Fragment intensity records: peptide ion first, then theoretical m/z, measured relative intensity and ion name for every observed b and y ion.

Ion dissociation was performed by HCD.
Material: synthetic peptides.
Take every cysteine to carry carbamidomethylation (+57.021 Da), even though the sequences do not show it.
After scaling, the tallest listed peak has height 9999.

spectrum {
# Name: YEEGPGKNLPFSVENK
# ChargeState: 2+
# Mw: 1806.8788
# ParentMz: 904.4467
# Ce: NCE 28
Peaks
147.11,1500 = y(1)
261.16,7201 = y(2)
293.11,3999 = b(2)
390.20,4699 = y(3)
422.16,1100 = b(3)
479.18,1200 = b(4)
489.27,1999 = y(4)
576.30,2900 = y(5)
588.32,100 = y(10)^2
633.25,400 = b(6)
660.32,800 = b(12)^2
665.36,3899 = y(12)^2
693.87,8798 = y(13)^2
709.85,400 = b(13)^2
723.37,700 = y(6)
758.39,8398 = y(14)^2
761.35,1500 = b(7)
774.37,700 = b(14)^2
820.42,9999 = y(7)
822.92,2199 = y(15)^2
831.39,600 = b(15)^2
875.39,1400 = b(8)
933.50,2099 = y(8)
988.47,6201 = b(9)
1047.55,3401 = y(9)
1085.53,400 = b(10)
1175.64,600 = y(10)
1232.59,1500 = b(11)
1319.63,900 = b(12)
1329.72,1800 = y(12)
1386.74,1200 = y(13)
1418.70,1600 = b(13)
1515.78,500 = y(14)
1547.74,1899 = b(14)
1661.78,400 = b(15)
}

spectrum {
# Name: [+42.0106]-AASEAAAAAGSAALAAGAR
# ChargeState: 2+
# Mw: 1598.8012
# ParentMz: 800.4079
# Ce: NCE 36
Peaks
175.12,5000 = y(1)
185.09,1500 = b(2)
272.12,1500 = b(3)
303.18,1500 = y(3)
374.21,1200 = y(4)
401.17,5200 = b(4)
445.25,1899 = y(5)
472.20,9999 = b(5)
543.24,8500 = b(6)
558.34,1400 = y(6)
614.28,5400 = b(7)
629.37,1800 = y(7)
685.32,1899 = b(8)
700.41,1800 = y(8)
756.35,600 = b(9)
787.44,1800 = y(9)
844.46,9999 = y(10)
915.50,7499 = y(11)
986.54,6699 = y(12)
1057.57,5297 = y(13)
1128.61,3200 = y(14)
1199.65,1500 = y(15)
}

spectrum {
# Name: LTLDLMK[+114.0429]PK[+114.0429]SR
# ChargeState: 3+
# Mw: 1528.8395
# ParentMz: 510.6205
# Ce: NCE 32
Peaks
175.12,700 = y(1)
215.14,1899 = b(2)
262.15,300 = y(2)
301.17,900 = y(4)^2
422.24,1100 = y(5)^2
443.25,400 = b(4)
487.76,700 = y(6)^2
504.29,300 = y(3)
544.31,700 = y(7)^2
601.34,9999 = y(4)
601.82,700 = y(8)^2
658.36,600 = y(9)^2
687.37,200 = b(6)
708.89,400 = y(10)^2
843.48,2300 = y(5)
974.52,1400 = y(6)
1087.60,400 = y(7)
1202.63,500 = y(8)
}

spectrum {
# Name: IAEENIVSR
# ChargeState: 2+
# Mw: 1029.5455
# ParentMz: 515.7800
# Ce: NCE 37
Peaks
175.12,1400 = y(1)
185.13,3200 = b(2)
262.15,1600 = y(2)
314.17,500 = b(3)
361.22,3000 = y(3)
474.30,1400 = y(4)
557.26,400 = b(5)
588.35,3899 = y(5)
717.39,4799 = y(6)
846.43,9101 = y(7)
917.47,9999 = y(8)
}